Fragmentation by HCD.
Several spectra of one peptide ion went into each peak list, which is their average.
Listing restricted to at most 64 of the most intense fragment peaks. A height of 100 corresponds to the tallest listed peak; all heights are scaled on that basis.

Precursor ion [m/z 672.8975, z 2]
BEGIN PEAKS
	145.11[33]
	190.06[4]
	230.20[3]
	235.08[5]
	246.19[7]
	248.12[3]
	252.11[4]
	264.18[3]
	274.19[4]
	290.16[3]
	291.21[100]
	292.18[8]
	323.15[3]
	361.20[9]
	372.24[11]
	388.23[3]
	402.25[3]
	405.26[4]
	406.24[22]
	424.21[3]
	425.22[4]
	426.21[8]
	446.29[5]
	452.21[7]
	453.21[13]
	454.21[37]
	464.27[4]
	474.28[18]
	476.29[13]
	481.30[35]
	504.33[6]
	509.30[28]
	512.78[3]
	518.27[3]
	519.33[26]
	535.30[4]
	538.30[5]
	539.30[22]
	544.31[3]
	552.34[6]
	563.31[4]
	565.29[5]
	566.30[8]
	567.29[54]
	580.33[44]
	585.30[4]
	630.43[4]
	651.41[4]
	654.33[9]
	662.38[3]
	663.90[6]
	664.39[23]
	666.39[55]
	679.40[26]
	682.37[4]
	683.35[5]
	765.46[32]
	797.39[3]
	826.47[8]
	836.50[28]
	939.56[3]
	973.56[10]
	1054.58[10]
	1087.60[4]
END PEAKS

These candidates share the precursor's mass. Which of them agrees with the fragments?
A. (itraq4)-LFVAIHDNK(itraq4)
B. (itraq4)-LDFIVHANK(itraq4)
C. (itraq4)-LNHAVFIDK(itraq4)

Choice C ((itraq4)-LNHAVFIDK(itraq4)).

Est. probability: 99%
Fragment assignments:
145.11 whole tag
230.20 a1
252.11 NH internal
274.19 y1-17
291.21 y1
323.15 NHA internal
372.24 b2
388.23 y2-18
406.24 y2
481.30 a3
509.30 b3
519.33 y3
535.30 y8-18^2+
544.31 y8^2+
552.34 a4
563.31 b4-17
580.33 b4
651.41 a5
662.38 b5-17
663.90 prec-18^2+
664.39 prec-17^2+
666.39 y4
679.40 b5
765.46 y5
826.47 b6
836.50 y6
939.56 b7
973.56 y7
1054.58 b8
1087.60 y8